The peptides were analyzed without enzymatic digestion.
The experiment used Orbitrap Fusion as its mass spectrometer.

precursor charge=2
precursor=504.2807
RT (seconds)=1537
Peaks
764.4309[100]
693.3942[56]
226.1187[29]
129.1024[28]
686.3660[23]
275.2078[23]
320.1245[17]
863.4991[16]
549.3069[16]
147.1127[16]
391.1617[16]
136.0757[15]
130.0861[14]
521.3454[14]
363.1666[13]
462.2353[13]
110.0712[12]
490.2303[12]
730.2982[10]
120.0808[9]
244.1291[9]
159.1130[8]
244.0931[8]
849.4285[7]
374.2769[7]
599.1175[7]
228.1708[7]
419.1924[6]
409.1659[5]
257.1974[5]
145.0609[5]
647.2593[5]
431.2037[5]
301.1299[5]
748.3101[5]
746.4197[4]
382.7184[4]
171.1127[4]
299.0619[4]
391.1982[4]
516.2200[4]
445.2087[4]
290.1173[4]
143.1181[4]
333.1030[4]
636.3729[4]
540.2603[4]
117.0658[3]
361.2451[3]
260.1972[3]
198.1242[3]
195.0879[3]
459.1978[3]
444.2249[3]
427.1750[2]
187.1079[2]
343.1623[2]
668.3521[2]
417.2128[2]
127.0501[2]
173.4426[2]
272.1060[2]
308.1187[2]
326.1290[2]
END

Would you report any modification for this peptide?
No.

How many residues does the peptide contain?
The peptide is 10 residues long.

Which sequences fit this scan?
GSVAGDFVKK
Estimated probability: 99%

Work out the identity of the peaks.
117.0658 [a2], 120.0808 [immonium F], 127.0501 [b2-H2O], 129.1024 [y1-H2O], 130.0861 [y1-NH3], 143.1181 [VA-CO internal], 145.0609 [b2], 147.1127 [y1], 159.1130 [SV-CO internal], 171.1127 [VA internal], 187.1079 [SV internal], 226.1187 [b3-H2O], 228.1708 [VK internal], 244.0931 [AGD internal], 244.1291 [b3], 257.1974 [y2-H2O], 275.2078 [y2], 320.1245 [GDF internal], 343.1623 [VAGD internal], 374.2769 [y3], 382.7184 [y7(2+)], 391.1617 [AGDF internal], 419.1924 [GDFV internal], 521.3454 [y4], 636.3729 [y5], 693.3942 [y6], 746.4197 [y7-H2O], 764.4309 [y7], 863.4991 [y8]
Likely interfering peptide: GTYHGMTLK (2+), giving 260.1972 [y2], 361.2451 [y3], 459.1978 [b4], 516.2200 [b5], 549.3069 [y5], 647.2593 [b6], 686.3660 [y6], 748.3101 [b7], 849.4285 [y7]